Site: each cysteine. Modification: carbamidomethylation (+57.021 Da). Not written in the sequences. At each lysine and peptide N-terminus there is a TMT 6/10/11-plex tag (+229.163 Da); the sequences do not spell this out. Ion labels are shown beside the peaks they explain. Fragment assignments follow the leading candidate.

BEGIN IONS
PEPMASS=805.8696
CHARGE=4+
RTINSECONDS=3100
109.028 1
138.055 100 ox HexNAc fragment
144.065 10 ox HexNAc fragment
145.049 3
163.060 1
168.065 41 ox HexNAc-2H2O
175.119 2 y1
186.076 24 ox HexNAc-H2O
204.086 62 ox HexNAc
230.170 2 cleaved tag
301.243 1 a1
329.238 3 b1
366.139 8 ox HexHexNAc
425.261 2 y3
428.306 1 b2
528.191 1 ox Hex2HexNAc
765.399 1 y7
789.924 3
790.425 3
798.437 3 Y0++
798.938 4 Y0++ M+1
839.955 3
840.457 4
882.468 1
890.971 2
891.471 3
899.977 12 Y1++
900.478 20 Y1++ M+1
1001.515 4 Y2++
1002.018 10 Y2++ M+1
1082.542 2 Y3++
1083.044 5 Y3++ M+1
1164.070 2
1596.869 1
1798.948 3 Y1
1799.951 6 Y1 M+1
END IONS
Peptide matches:
* VVN(HexNAc4Hex5)STTGPGEHLR via the M+2 peak [high]
Modifications: an N-glycan of composition HexNAc4Hex5 on N3
Monoisotopic mass: 3217.4446 Da
Backbone bonds with an ion: 5 of 12
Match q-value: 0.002
Protein match: Thrombospondin-1 (Thbs1, P35441)
Residues: 1065-1077
Organism: Mus musculus
Observed mass: 3219.449 Da (M+2 peak)

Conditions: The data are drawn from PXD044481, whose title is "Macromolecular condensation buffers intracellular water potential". The origin of the sample is Mus musculus. The sample: material: primary lung fibroblasts; tmt channels: control, hypoosmotic, hyperosmotic, low temperature, high temperature (duplicates) mixed in one run. Protease used: trypsin. The peptide ions were fragmented by HCD; the mass spectrometer was Q Exactive.